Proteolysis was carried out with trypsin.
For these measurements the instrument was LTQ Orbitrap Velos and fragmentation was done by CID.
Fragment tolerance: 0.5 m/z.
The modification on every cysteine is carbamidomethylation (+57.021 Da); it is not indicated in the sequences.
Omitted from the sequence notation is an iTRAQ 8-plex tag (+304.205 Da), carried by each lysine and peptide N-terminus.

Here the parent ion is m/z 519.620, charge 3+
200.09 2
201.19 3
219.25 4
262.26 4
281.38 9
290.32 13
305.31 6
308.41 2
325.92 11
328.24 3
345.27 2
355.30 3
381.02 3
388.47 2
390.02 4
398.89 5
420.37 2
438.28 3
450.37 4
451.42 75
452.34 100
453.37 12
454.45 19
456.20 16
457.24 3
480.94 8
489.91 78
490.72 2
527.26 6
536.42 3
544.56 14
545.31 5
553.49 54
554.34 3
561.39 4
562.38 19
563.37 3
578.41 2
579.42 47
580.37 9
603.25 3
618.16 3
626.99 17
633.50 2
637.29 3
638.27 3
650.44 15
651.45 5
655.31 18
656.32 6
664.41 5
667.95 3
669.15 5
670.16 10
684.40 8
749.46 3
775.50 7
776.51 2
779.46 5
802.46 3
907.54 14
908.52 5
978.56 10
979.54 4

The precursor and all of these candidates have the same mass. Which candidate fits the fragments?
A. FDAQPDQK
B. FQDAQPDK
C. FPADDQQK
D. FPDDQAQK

FPDDQAQK, listed as D.

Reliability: 99%
Ion assignments:
mz,ion
290.32,y2++
325.92,y3++
451.42,y1
452.34,b1
453.37,b1 13C
454.45,b5++
480.94,b6-H2O++
489.91,b6++
553.49,y7++
561.39,y2-H2O
562.38,y2-NH3
563.37,y2-NH3 13C
579.42,y2
580.37,y2 13C
633.50,y3-NH3
650.44,y3
651.45,y3 13C
664.41,b3
779.46,b4
907.54,b5
908.52,b5 13C
978.56,b6
979.54,b6 13C